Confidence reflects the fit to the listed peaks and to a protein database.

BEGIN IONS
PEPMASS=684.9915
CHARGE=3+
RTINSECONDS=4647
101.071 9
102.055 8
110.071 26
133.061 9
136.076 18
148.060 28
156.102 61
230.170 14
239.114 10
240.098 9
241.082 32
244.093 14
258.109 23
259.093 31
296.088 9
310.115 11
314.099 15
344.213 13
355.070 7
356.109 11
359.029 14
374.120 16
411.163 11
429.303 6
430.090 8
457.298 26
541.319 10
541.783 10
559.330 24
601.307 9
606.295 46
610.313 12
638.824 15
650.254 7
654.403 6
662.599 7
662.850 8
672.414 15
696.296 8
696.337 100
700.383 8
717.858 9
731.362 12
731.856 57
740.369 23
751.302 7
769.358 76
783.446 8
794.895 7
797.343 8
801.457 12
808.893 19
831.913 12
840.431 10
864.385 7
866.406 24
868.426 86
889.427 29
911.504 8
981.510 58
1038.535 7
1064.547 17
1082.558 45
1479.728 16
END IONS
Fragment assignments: 696.337 -> b10++, 868.426 -> b5, 769.358 -> b4, 981.510 -> b6, 731.856 -> b11++, 606.295 -> b3, 1082.558 -> b7, 259.093 -> y2-NH3, 889.427 -> b13++, 148.060 -> y1, 457.298 -> b2, 110.071 -> imm(H), 258.109 -> y2-H2O, 136.076 -> imm(Y), 1064.547 -> b7-H2O, 374.120 -> y3-NH3, 638.824 -> b9++, 230.170 -> whole tag, 244.093 -> int DQ, 344.213 -> b1, 610.313 -> b8++, 831.913 -> b12++, 310.115 -> int HGD, 411.163 -> int THGD, 840.431 -> a5, 239.114 -> int TH, 601.307 -> b8-H2O++, 101.071 -> imm(Q), 102.055 -> imm(E), 429.303 -> a2
Rank 1: [TMT6plex]-NIC[Methylthio]YVITHGDAK[Lactyl]DQE
Certainty: 0.75

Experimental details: The sample was obtained from Mus musculus. The sample: strain: C57BL/6J; material: quadriceps muscle; extract: TiO2 phosphopeptide enrichment (acetyl-lysine flow-through); sex: male; mixed groups: young, aged, aged + Corylin, pooled reference. Proteins were subjected to digestion with trypsin. Recorded on Orbitrap Fusion Lumos.